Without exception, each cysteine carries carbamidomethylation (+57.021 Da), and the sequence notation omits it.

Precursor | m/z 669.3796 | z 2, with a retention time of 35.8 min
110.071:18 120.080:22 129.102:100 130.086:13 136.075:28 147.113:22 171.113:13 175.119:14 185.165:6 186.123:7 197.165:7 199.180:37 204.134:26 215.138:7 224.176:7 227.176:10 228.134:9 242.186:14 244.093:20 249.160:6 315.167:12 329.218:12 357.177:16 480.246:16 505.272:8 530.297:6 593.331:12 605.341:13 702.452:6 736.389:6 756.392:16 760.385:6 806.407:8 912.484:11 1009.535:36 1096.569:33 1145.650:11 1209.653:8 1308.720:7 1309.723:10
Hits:
  KLSPGVYLFEGK (secure)
Modifications: none
Elemental formula: C64H100N14O17
Share of listed intensity explained: 64%
Backbone bonds with an ion: 9 of 11
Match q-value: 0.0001
Measured neutral mass: 1336.745 Da
Residues whose order the peaks leave open: G5-V6, F9-E10
Peak annotations: 147.113 -> y(1); 204.134 -> y(2); 480.246 -> y(4); 593.331 -> y(5); 756.392 -> y(6); 912.484 -> y(8); 1009.535 -> y(9); 505.272 -> y(9)++; 1096.569 -> y(10); 1209.653 -> y(11); 242.186 -> b(2); 329.218 -> b(3); 129.102 -> y(1)-H2O; 130.086 -> y(1)-NH3; 186.123 -> y(2)-H2O; 315.167 -> y(3)-H2O; 224.176 -> b(2)-H2O; 530.297 -> internal-PGVYL; 120.080 -> F immonium; 136.075 -> Y immonium

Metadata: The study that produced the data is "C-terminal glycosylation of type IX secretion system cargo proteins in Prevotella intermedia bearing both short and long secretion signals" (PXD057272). The sample analysed here came from Prevotella intermedia ATCC 25611 = DSM 20706. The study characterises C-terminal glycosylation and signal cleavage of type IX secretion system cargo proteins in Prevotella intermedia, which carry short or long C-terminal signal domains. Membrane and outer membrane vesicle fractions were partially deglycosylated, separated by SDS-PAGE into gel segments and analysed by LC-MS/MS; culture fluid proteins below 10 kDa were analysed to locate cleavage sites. Sample details: strain: ATCC 25611; medium: brain-heart infusion and tryptic soy broth with hemin, vitamin K and cysteine; time: 24 h growth. The digesting enzyme was trypsin. The experiment used Orbitrap Fusion Lumos as its mass spectrometer.